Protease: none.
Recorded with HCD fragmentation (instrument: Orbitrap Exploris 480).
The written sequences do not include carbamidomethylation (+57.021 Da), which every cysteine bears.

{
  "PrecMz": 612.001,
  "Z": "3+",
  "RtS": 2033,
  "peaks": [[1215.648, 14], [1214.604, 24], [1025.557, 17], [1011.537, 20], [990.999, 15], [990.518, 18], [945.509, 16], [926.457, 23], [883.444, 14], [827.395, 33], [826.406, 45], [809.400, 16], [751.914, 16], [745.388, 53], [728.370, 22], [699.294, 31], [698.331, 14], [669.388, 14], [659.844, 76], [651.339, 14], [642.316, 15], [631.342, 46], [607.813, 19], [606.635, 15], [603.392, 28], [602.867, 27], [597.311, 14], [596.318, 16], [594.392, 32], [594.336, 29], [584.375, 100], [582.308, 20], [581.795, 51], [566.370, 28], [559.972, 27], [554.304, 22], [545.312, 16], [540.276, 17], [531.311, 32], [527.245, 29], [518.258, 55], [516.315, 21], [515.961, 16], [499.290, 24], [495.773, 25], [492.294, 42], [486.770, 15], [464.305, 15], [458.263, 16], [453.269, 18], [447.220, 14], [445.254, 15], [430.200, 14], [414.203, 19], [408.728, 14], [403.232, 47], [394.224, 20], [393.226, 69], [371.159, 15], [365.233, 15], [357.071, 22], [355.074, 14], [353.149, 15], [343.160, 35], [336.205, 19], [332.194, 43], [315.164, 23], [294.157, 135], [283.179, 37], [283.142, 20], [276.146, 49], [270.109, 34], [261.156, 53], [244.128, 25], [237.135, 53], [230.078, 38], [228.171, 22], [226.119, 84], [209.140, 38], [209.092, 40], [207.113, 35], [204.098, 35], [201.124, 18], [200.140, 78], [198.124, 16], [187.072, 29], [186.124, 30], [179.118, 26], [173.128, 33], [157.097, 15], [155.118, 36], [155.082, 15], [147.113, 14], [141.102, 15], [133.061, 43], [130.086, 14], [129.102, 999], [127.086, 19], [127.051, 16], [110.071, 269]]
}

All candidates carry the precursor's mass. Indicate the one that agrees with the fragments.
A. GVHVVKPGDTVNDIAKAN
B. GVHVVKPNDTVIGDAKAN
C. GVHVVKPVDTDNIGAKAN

Candidate A, GVHVVKPGDTVNDIAKAN. Matched fragment ions of the b and y series: 17 for A, 13 for B and 12 for C.

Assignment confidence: secure
Fragment matches: 110.071 immonium H, 127.086 int. PG-CO, 129.102 a2, 133.061 y1, 155.082 int. PG, 157.097 b2, 173.128 int. TV-CO, 187.072 y2-NH3, 200.140 int. AK, 201.124 int. TV, 204.098 y2, 209.140 int. VH-CO, 228.171 int. VK, 230.078 int. ND, 237.135 int. VH, 270.109 int. PGD, 276.146 b3-H2O, 283.179 int. KPG, 294.157 b3, 315.164 y3-NH3, 332.194 y3, 336.205 int. VHV, 343.160 int. NDI, 365.233 a4, 371.159 int. PGDT, 393.226 b4, 403.232 y4, 414.203 int. NDIA, 445.254 b9^2, 486.770 b10-H2O^2, 492.294 b5, 495.773 b10^2, 499.290 y5-NH3, 516.315 y5, 545.312 b11^2, 559.972 y16^3, 631.342 y6, 659.844 b13^2, 745.388 y7, 945.509 y9, 1214.604 y12